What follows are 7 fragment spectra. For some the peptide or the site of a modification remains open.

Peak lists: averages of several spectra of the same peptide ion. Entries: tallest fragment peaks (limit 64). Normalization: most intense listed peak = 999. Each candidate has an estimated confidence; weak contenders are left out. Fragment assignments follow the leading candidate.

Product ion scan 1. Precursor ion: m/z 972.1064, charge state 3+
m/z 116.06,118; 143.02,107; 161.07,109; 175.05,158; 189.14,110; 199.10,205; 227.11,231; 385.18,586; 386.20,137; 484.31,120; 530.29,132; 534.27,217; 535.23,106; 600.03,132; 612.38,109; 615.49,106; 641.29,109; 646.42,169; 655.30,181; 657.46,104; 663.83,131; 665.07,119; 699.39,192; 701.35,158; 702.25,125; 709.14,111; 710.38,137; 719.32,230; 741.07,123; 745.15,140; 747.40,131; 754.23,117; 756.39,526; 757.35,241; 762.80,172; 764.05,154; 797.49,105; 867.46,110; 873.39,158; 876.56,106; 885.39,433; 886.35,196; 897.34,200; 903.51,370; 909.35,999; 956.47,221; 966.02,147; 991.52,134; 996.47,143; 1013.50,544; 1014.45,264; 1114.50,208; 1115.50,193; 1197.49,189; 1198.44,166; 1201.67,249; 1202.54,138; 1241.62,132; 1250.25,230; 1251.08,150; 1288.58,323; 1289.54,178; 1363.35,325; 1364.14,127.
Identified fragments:
  175.05 y_1 +R
  385.18 y_3 +PL
  484.31 y_4 +V
  612.38 y_5 +Q
  699.39 y_6 +S
  756.39 y_7 +G
  885.39 y_8 +E
  956.47 y_9 +A
  1013.50 y_10 +G
  1114.50 y_11 +T
  1201.67 y_12 +S
  1288.58 y_13 +S
  709.14 y_14++ +Q
  991.52 y_19++
  1363.35 y_27++
  909.35 y_27+++
  189.14 b_2 +ST
  745.15 b_8
  657.46 b_13++
  867.46 y_8-H2O
  996.47 y_10-NH3
  161.07 a_2
  966.02 p-H2O+++
  386.20 y_3 isotope
  757.35 y_7 isotope
  886.35 y_8 isotope
  1014.45 y_10 isotope
  1202.54 y_12 isotope
  1289.54 y_13 isotope
Assignment: STPEGGTN[Deamidated]TSHDQGQQSSTGAEGSQVPLR, medium or STPEGGTNTSHDQ[Deamidated]GQQSSTGAEGSQVPLR, very low or STPEGGTNTSHDQGQ[Deamidated]QSSTGAEGSQVPLR, very low or STPEGGTNTSHDQGQQ[Deamidated]SSTGAEGSQVPLR, very low
The doubt is over which residue is modified.

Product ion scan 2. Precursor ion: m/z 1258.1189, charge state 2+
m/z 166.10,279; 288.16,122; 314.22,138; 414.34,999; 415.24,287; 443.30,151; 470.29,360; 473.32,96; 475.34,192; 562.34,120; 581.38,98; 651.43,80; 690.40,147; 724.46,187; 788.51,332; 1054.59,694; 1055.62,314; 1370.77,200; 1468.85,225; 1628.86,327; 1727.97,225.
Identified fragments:
  414.34 y_4
  1054.59 y_10
  1468.85 y_14
  1628.86 y_15 +C[Carbamidomethyl]
  1727.97 y_16 +V
  475.34 b_4
  788.51 b_7 +DVV
  562.34 a_5
  415.24 y_4 isotope
  1055.62 y_10 isotope
Assignment: VM[Oxidation]LDDVVVC[Carbamidomethyl]VSDLPDAELDPAVK, fairly high
Calculated mass: 2514.2233 Da

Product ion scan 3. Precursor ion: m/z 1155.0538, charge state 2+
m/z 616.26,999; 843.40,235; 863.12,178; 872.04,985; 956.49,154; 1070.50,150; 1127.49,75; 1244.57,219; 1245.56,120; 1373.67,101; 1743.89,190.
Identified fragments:
  616.26 y_6
  843.40 y_8 +QV
  956.49 y_9 +L
  1070.50 y_10 +N
  1244.57 y_12 +SS
  1373.67 y_13 +E
  872.04 y_17++
  863.12 y_17-H2O++
  1245.56 y_12 isotope
Assignment: STQYSPQGSESSNLQVGQGNLK, fairly high
Calculated mass: 2308.0931 Da

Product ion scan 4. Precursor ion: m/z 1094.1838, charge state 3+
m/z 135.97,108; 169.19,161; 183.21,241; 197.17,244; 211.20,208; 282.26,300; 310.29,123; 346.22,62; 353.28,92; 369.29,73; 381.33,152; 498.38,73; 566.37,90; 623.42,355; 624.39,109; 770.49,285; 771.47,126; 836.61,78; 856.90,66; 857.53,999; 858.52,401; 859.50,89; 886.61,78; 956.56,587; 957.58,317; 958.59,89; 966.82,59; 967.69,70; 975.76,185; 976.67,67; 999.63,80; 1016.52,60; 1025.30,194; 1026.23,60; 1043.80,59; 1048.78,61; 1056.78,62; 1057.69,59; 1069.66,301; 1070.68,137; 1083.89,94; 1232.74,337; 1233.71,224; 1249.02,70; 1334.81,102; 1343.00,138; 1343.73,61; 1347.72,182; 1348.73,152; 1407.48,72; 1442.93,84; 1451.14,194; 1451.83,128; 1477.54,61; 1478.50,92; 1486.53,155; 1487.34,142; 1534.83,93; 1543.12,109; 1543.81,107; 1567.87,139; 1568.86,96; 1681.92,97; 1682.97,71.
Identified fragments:
  346.22 y_3 +NGR
  566.37 y_5 +GY
  623.42 y_6 +G
  770.49 y_7 +F
  857.53 y_8 +S
  956.56 y_9 +V
  1069.66 y_10 +L
  1232.74 y_11 +Y
  1347.72 y_12 +D
  1567.87 y_14 +GY
  1681.92 y_15 +N
  1249.02 y_22++
  1343.00 y_24++ +GM
  1407.48 y_25++ +E
  1451.14 y_26++ +S
  1486.53 y_27++ +A
  1543.12 y_28++ +L
  197.17 b_2 +VP
  310.29 b_3 +L
  381.33 b_4 +A
  886.61 b_9
  999.63 b_10 +L
  1025.30 b_19++
  169.19 a_2
  282.26 a_3
  353.28 a_4
  624.39 y_6 isotope
  771.47 y_7 isotope
  858.52 y_8 isotope
  957.58 y_9 isotope
  1070.68 y_10 isotope
  1233.71 y_11 isotope
  1348.73 y_12 isotope
  1568.86 y_14 isotope
  1682.97 y_15 isotope
Assignment: VPLASEGMTLVHSNYNGYDYLVSFGGYNGR, high
Calculated mass: 3279.5295 Da

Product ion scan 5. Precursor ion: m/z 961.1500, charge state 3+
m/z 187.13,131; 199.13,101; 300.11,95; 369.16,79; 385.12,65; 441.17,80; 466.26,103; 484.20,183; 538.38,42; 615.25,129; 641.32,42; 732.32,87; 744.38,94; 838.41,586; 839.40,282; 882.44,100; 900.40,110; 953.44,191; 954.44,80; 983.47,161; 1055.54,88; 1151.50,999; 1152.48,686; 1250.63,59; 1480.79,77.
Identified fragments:
  441.17 y_3 +FFK
  838.41 y_7
  953.44 y_8 +D
  1151.50 y_10 +PT
  1250.63 y_11 +V
  1480.79 y_13 +DD
  615.25 b_6
  744.38 b_7 +E
  900.40 b_9 +GV
  484.20 b_5-H2O
  882.44 b_9-H2O
  983.47 b_10-H2O
  732.32 y_13-NH3++ or y_13-H2O++
  839.40 y_7 isotope
  954.44 y_8 isotope
  1152.48 y_10 isotope
Assignment: TAIDTIEGVTISSLDDVPTDPVNSFFK, fairly high
Calculated mass: 2880.4281 Da

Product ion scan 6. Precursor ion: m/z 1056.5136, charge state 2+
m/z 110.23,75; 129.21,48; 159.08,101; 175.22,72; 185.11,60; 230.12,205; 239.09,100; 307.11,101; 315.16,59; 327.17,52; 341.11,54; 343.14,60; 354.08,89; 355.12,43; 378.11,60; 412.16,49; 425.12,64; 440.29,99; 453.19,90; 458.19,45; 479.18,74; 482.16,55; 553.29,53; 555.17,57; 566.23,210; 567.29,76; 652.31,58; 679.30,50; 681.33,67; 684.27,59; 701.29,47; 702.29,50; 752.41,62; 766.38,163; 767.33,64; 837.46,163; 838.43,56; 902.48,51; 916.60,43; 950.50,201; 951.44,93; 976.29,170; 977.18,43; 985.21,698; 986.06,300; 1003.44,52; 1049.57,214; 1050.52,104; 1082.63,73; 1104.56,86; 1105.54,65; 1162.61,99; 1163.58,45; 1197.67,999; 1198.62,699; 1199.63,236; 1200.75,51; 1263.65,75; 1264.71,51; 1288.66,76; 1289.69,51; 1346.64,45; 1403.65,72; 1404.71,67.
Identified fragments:
  307.11 y_2 +C[Carbamidomethyl]K
  378.11 y_3 +A
  479.18 y_4 +T
  566.23 y_5 +S
  679.30 y_6 +I
  766.38 y_7 +S
  837.46 y_8 +A
  950.50 y_9 +L
  1049.57 y_10 +V
  1162.61 y_11 +I
  1263.65 y_12 +T
  159.08 b_2 +TG
  230.12 b_3 +A
  343.14 b_4 +I
  458.19 b_5 +D
  702.29 b_7 +N[Deamidated]E
  1346.64 b_13
  440.29 b_5-H2O
  555.17 b_6-H2O
  684.27 b_7-H2O
  315.16 a_4
  567.29 y_5 isotope
  767.33 y_7 isotope
  838.43 y_8 isotope
  951.44 y_9 isotope
  1050.52 y_10 isotope
  1163.58 y_11 isotope
  1264.71 y_12 isotope
Assignment: TGAIDN[Deamidated]EM[Oxidation]TIVLASISTAC[Carbamidomethyl]K, high
Calculated mass: 2111.0126 Da

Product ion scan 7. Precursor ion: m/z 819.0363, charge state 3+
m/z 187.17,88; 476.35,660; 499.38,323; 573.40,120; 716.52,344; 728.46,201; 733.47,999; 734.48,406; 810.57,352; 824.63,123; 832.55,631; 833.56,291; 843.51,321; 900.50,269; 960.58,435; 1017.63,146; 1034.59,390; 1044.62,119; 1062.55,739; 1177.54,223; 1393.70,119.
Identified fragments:
  476.35 y_4
  733.47 y_6 +QE
  832.55 y_7 +V
  960.58 y_8 +Q
  728.46 b_6
  843.51 b_7 +D
  900.50 b_8 +G
  1177.54 b_10 +YN
  734.48 y_6 isotope
  833.56 y_7 isotope
Assignment: RN[Deamidated]IDDIDGYNGNM[Oxidation]QVQEGFPR, low or RNIDDIDGYN[Deamidated]GNM[Oxidation]QVQEGFPR, very low
The doubt is over which residue is modified.

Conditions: The sample was taken from Zea mays. Acquired with HCD fragmentation. Expect fragment mass errors of up to 0.5 m/z.